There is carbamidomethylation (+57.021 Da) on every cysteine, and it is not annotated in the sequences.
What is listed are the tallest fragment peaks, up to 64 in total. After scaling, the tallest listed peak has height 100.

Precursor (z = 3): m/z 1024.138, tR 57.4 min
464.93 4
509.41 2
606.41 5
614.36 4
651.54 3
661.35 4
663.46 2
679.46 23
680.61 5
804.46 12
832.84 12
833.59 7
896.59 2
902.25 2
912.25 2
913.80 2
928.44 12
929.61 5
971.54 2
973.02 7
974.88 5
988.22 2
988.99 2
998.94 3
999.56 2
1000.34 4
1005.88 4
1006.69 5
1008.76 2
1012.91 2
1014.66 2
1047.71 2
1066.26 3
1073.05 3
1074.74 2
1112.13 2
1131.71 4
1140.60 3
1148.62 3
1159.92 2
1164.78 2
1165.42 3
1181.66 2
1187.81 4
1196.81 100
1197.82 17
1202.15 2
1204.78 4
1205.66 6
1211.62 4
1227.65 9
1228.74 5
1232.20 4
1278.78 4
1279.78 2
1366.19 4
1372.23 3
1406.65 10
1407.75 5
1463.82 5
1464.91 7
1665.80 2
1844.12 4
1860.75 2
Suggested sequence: GLP[+15.9949]GPP[+15.9949]GAPGP[+15.9949]QGFQGP[+15.9949]PGEPGEP[+15.9949]GGSGPMGPR [15%]; else GLPGP[+15.9949]P[+15.9949]GAPGP[+15.9949]QGFQGPP[+15.9949]GEPGEP[+15.9949]GGSGPMGPR [15%]; else GLPGP[+15.9949]P[+15.9949]GAP[+15.9949]GPQGFQGP[+15.9949]PGEPGEP[+15.9949]GGSGPMGPR [5%]
Observed mass: 3069.392 Da
Fragment annotation for the leading candidate:
606.41,y13++
614.36,y6+
661.35,b8-H2O+
679.46,b8+
680.61,b8+ isotope
804.46,y17++
832.84,y18++
833.59,b10+
928.44,y10+
929.61,y10+ isotope
1074.74,b12+
1131.71,b13+
1196.81,y25++
1211.62,y13+
1232.20,y26++
1278.78,b14+
1279.78,b14+ isotope
1406.65,b15+
1407.75,b15+ isotope
1463.82,b16+

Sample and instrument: The sample material stems from Mus musculus. Proteomic study of mouse soleus muscle under altered gravity (spaceflight, hypergravity and hindlimb unloading) to find gravity-responsive proteins linked to muscle and bone loss. Muscles from male C57BL/6J mice were analysed against matched controls, and soluble and insoluble protein fractions appear to have been measured separately. Sample details: strain: C57BL/6J; material: soleus muscle; treatment: hypergravity. enzyme=trypsin. Tandem mass spectra were obtained on LTQ Orbitrap Elite. Fragments were measured at unit resolution, so match them within 0.5 m/z.